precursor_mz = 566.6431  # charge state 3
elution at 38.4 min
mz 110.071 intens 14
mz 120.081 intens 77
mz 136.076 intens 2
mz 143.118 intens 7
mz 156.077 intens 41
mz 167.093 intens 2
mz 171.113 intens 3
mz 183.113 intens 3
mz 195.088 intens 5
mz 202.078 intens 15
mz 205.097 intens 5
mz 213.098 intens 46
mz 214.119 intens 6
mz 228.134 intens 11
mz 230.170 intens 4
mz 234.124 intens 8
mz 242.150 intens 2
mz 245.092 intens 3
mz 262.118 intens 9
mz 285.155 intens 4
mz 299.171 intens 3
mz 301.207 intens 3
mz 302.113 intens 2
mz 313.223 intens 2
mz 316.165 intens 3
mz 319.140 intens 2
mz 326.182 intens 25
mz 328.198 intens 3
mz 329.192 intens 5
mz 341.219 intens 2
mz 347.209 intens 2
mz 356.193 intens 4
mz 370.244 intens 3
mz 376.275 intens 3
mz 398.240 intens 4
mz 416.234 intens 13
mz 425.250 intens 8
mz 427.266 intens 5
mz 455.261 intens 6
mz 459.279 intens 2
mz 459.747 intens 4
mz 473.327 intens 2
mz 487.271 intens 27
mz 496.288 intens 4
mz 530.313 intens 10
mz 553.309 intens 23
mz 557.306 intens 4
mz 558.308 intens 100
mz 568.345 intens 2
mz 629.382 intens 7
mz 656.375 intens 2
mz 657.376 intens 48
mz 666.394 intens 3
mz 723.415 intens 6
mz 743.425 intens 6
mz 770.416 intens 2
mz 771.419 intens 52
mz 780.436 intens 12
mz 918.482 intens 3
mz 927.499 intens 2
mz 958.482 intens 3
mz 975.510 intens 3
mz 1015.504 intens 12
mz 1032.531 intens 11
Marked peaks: 156.08 = y1, 213.10 = y2, 326.18 = y3, 425.25 = y4, 496.29 = y5, 553.31 = y6, 666.39 = y7, 723.42 = y8, 780.44 = y9, 927.50 = y10, 301.21 = b1, 416.23 = b2, 487.27 = b3, 558.31 = b4, 657.38 = b5, 771.42 = b6, 918.48 = b7, 975.51 = b8, 1032.53 = b9, 195.09 = y2-H2O, 958.48 = b8-NH3, 1015.50 = b9-NH3, 459.28 = a3, 530.31 = a4, 629.38 = a5, 743.43 = a6, 143.12 = internal AV-CO, 171.11 = internal AV, 205.10 = internal FG, 214.12 = internal VN, 228.13 = internal GGI, 234.12 = internal NF-CO, 242.15 = internal AAV, 262.12 = internal NF, 285.16 = internal AVN, 299.17 = internal GIGA, 319.14 = internal NFG, 341.22 = internal IGAV, 356.19 = internal AAVN, 110.07 = immonium H, 120.08 = immonium F, 230.17 = whole tag
Top candidate: (+229.16)-ADAAVNFGGIGAVIGH
Assignment confidence: 99%
Calculated mass: 1696.9100 Da
Precursor error: -1.5 ppm
Share of listed intensity explained: 89%
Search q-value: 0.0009
Specificity: one end was not made by the enzyme

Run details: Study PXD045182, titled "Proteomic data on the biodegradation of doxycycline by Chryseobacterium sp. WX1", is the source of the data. The sample was obtained from Chryseobacterium sp. P567. Sample conditions: strain: WX1; material: cells; time: 24 h; medium: doxycycline degradation medium. Digestion of the proteins employed trypsin. Acquired on Orbitrap Exploris 480 with HCD.